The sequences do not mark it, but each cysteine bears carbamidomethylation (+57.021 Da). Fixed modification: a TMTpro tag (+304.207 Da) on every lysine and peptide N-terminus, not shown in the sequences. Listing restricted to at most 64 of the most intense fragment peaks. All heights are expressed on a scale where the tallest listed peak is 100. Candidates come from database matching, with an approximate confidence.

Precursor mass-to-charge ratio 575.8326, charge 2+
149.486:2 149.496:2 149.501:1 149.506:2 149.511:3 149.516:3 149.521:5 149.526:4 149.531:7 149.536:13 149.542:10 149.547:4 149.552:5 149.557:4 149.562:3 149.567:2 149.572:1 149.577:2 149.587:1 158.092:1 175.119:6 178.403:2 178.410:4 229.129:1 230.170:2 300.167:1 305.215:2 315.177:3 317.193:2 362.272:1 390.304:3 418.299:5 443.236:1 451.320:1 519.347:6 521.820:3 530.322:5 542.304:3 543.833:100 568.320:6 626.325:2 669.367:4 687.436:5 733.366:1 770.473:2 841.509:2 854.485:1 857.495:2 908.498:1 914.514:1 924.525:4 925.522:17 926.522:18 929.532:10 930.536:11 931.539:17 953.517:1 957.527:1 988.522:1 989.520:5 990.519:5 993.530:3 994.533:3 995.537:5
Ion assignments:
158.092 y1-NH3
175.119 y1
229.129 y2-NH3
300.167 y3-NH3
305.215 whole tag
317.193 y3
390.304 a1
418.299 b1
519.347 b2
543.833 p-CH4SO^2
568.320 y6-CH4SO
669.367 y7-CH4SO
687.436 b4
733.366 y7
770.473 b5-CH4SO
841.509 b6-CH4SO
Possible peptides: {"ITPAM[Oxidation]AAR": 0.90}
Modifications: oxidation on M5
Precursor error: +0.5 ppm
Bonds covered: 5 of 7
Observed mass: 1149.651 Da
Stretches of unproven order: P3-A4

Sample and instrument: The sample material stems from Homo sapiens. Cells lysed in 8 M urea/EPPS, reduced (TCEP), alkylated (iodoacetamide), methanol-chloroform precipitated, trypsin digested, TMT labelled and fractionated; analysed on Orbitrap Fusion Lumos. Digestion of the proteins employed trypsin. Instrument = Orbitrap Fusion Lumos; fragmentation = HCD.